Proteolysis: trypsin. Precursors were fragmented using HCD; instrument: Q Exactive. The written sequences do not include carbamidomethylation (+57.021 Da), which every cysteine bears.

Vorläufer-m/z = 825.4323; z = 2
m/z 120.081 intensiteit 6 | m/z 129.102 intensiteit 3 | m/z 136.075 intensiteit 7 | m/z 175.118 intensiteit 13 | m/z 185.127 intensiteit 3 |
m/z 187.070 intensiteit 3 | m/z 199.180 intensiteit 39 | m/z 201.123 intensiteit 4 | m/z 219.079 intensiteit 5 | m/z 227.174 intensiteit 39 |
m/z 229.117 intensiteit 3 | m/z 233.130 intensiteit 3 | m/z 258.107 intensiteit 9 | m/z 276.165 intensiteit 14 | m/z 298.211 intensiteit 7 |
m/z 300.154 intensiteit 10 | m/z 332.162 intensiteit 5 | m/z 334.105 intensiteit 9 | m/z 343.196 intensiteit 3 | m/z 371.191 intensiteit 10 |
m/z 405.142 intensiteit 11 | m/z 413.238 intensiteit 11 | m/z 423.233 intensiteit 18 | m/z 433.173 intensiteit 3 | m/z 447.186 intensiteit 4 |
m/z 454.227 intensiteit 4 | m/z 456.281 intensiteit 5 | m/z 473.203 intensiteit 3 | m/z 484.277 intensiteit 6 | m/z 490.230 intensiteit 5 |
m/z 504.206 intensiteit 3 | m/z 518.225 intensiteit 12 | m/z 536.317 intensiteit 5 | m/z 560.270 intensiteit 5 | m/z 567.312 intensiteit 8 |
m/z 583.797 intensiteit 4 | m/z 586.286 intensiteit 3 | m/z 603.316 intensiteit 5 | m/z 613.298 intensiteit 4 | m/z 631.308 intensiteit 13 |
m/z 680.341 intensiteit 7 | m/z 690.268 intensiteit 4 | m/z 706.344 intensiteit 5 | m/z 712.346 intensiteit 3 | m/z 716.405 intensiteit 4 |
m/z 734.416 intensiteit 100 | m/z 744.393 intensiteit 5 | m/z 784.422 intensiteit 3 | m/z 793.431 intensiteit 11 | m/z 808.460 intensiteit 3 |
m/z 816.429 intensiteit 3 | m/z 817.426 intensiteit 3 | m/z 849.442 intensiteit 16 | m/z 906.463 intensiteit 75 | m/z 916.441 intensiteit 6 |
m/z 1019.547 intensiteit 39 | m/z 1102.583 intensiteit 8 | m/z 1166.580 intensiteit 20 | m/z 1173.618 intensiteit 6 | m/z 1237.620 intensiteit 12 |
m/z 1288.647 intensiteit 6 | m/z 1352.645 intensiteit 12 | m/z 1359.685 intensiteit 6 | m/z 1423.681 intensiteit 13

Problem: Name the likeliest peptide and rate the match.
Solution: {"LLADAM(+15.99)LGDPTLFTR": "99%"}

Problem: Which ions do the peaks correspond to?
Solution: 120.081 [immonium F], 175.118 [y1], 185.127 [internal LA], 187.070 [internal AD], 199.180 [a2], 219.079 [internal AM(+15.99)], 227.174 [b2], 258.107 [internal ADA], 276.165 [y2], 298.211 [b3], 300.154 [internal LAD], 332.162 [internal AM(+15.99)L], 334.105 [internal DAM(+15.99)], 371.191 [internal LADA], 405.142 [internal ADAM(+15.99)], 413.238 [b4], 423.233 [y3], 433.173 [internal M(+15.99)LGD], 447.186 [internal DAM(+15.99)L], 456.281 [a5], 484.277 [b5], 536.317 [y4], 567.312 [b6-CH4SO], 583.797 [y10(2+)], 603.316 [a6], 613.298 [b6-H2O], 631.308 [b6], 680.341 [y13-CH4SO(2+)], 712.346 [y13(2+)], 716.405 [y6-H2O], 734.416 [y6], 744.393 [b7], 793.431 [precursor-CH4SO(2+)], 816.429 [precursor-H2O(2+)], 849.442 [y7], 906.463 [y8], 916.441 [b9], 1019.547 [y9], 1102.583 [y10-CH4SO], 1166.580 [y10], 1173.618 [y11-CH4SO], 1237.620 [y11], 1288.647 [y12-CH4SO], 1352.645 [y12], 1359.685 [y13-CH4SO], 1423.681 [y13]

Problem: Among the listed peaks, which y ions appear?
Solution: y1, y2, y3, y4, y6, y7, y8, y9, y10, y11, y12 and y13.

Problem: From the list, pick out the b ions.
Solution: b2, b3, b4, b5, b6, b7 and b9.

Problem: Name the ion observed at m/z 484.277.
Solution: Assignment for m/z 484.277: b5, i.e. the first 5 residues (LLADA), charge 1+.